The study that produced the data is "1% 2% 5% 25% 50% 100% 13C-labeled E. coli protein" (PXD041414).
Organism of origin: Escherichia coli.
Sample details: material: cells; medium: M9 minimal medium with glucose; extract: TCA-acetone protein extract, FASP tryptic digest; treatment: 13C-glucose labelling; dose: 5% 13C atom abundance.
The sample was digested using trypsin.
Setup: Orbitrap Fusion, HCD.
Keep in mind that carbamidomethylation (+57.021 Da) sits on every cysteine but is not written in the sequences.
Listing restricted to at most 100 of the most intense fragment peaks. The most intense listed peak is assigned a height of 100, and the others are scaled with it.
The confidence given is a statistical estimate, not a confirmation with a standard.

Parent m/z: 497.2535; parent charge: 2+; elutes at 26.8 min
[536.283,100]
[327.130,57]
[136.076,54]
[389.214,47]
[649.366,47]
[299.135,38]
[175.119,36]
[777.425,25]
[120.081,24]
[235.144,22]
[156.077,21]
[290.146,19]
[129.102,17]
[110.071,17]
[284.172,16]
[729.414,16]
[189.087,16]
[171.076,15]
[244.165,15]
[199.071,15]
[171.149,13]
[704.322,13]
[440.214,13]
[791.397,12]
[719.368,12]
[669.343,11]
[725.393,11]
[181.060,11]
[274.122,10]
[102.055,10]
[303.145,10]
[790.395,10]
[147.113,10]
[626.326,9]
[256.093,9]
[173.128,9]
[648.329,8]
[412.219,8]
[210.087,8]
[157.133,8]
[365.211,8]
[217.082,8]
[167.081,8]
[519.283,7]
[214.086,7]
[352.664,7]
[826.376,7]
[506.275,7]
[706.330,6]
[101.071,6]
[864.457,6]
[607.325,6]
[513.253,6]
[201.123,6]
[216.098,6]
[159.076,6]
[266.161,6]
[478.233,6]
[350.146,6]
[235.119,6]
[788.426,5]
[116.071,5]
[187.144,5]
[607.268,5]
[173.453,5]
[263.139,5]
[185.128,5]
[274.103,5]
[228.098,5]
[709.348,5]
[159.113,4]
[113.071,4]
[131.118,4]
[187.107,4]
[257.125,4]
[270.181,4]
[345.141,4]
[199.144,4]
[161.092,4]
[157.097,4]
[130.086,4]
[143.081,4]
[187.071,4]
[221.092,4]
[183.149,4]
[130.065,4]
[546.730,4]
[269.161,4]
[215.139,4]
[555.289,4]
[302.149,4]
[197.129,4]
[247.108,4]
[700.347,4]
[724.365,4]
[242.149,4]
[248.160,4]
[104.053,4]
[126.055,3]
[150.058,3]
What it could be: {"ESGALFVDR": 0.99}
Modifications: none; Elemental formula: C43H68N12O15; Explained intensity: 40%; Protein: Inorganic pyrophosphatase (ppa, P0A7B0); Location: 36-44; Protein's organism: Escherichia coli; Measured neutral mass: 992.492 Da
Peak annotations: {"y4": 536.283, "b4-18": 327.130, "y3": 389.214, "y5": 649.366, "y1": 175.119, "y7": 777.425, "immonium F": 120.081, "y2": 290.146, "a2": 189.087, "b2-18": 199.071, "b5-18": 440.214, "a1": 102.055, "b3-18": 256.093, "b2": 217.082, "y8": 864.457, "int. SGA": 216.098, "b3": 274.103, "b4": 345.141, "int. GAL": 242.149}